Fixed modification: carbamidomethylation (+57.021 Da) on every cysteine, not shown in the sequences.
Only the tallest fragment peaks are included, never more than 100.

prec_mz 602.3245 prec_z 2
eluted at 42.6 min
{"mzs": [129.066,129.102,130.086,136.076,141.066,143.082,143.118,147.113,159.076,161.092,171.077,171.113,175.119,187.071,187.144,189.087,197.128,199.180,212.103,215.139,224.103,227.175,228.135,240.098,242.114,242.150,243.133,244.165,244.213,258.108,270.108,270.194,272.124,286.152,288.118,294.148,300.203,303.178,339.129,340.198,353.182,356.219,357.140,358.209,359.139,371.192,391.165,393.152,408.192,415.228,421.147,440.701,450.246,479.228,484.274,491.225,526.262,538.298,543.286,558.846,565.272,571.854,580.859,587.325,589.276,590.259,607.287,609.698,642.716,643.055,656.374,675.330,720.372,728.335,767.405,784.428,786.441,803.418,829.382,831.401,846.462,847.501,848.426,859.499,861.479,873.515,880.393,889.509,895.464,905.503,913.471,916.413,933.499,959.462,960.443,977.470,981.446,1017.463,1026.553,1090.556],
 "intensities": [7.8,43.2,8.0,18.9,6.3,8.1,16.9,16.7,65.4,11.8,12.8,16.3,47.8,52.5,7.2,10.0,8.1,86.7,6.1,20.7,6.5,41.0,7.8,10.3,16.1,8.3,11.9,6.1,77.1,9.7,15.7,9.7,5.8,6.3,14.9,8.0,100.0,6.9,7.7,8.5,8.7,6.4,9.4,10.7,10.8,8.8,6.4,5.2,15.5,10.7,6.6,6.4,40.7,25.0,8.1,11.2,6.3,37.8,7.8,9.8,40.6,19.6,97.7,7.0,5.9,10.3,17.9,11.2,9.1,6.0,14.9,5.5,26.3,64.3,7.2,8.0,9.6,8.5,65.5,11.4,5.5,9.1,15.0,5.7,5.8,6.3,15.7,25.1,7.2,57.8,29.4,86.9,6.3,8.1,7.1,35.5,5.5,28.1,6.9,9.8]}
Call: LLEQLQANM(+15.99)K
Confidence: 0.80
Could also be: ILEQLQANM(+15.99)K (0.15)
Mass alone cannot separate the I and L versions.
Measured neutral mass: 1202.634 Da
Ions assigned, taking the likeliest candidate: y1 = 147.11 | y2 = 294.15 | y3 = 408.19 | y4 = 479.23 | y5 = 607.29 | y6 = 720.37 | y7 = 848.43 | y8 = 977.47 | y9 = 1090.56 | b2 = 227.18 | b3 = 356.22 | b4 = 484.27 | y1-H2O = 129.10 | y1-NH3 = 130.09 | y3-NH3 = 391.17 | y4-CH4SO = 415.23 | y5-CH4SO = 543.29 | y5-NH3 = 590.26 | y6-CH4SO = 656.37 | y7-CH4SO = 784.43 | y7-NH3 = 831.40 | y8-CH4SO = 913.47 | y8-H2O = 959.46 | y8-NH3 = 960.44 | y9-CH4SO = 1026.55 | a2 = 199.18
Another precursor seems to contribute: DATSTYDFQR (2+, m/z 602.27): y1 = 175.12 | b2 = 187.07 | b3 = 288.12 | y2 = 303.18 | y3 = 450.25 | y4 = 565.27 | y5 = 728.34 | y6 = 829.38 | y7 = 916.41 | y8 = 1017.46

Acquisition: organism=Entamoeba histolytica HM-1:IMSS. Recorded for this sample: strain: HM-1:IMSS; material: trophozoites; genotype: empty vector (pEhEx-HA mock); treatment: DSP crosslinking; medium: BIS medium; extract: anti-HA co-immunoprecipitation eluate. For digestion, trypsin was used. Measurements were performed with Orbitrap Fusion Lumos as the instrument.